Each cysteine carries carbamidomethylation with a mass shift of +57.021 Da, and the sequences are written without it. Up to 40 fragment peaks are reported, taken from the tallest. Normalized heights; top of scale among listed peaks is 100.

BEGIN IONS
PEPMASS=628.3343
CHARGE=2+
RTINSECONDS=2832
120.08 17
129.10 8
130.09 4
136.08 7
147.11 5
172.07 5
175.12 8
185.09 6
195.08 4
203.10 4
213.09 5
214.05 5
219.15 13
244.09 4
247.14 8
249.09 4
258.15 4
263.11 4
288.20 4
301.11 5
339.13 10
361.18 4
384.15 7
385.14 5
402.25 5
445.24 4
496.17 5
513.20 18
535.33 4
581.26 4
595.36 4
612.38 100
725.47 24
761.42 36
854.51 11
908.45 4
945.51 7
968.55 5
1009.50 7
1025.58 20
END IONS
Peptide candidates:
  ETGNELPINLR - 0.99
Mods: none | Chemical formula: C53H90N16O19 | Theoretical neutral mass: 1254.6568 Da | Share of listed intensity explained: 57% | Bonds covered: 8 of 10 | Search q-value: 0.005 | Precursor neutral mass: 1254.654 Da | Specificity: one end was not made by the enzyme | Order taken from the database: E1-T2, P7-I8
Interpreted peaks:
172.07  int GN
175.12  y1
203.10  a2
213.09  b2-H2O
244.09  int NE
288.20  y2
301.11  int GNE
384.15  b4-H2O
385.14  b4-NH3
402.25  y3
513.20  b5-H2O
595.36  y5-NH3
612.38  y5
725.47  y6
854.51  y7
968.55  y8
1025.58  y9

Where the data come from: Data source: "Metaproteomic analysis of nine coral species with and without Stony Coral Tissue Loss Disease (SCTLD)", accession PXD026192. Enzymatic digestion was performed using trypsin. Instrument of acquisition: Orbitrap Fusion Lumos.